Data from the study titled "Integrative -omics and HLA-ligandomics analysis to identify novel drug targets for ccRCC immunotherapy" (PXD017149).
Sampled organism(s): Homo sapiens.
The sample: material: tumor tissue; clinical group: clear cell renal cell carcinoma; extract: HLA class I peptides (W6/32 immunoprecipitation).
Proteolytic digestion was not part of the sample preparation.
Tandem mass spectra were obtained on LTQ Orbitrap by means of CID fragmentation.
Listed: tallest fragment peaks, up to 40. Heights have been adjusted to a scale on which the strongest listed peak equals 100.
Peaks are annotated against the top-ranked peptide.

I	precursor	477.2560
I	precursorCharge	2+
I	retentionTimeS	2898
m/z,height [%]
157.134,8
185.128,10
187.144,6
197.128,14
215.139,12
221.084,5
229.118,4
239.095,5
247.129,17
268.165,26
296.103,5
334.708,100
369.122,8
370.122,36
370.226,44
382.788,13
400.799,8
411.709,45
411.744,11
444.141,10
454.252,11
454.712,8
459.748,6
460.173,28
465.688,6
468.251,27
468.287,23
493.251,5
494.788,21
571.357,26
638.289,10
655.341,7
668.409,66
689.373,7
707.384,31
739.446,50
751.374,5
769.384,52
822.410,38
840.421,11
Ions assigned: a2 (157.13) | b2 (185.13) | y2-H2O (229.12) | y2 (247.13) | b8^2 (411.71) | prec-H2O^2 (468.25) | b5 (493.25) | y6 (655.34) | b7-H2O (689.37) | b7 (707.38) | y7-H2O (751.37) | y7 (769.38) | b8 (822.41) | y8 (840.42)
Ranking:
1) LANGHTLDL [99%]
Elemental formula: C41H68N12O14
Theoretical neutral mass: 952.4978 Da
Intensity explained: 32%
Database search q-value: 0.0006
Source protein: Basement membrane-specific heparan sulfate proteoglycan core protein (HSPG2, P98160)
Residues: 2545-2553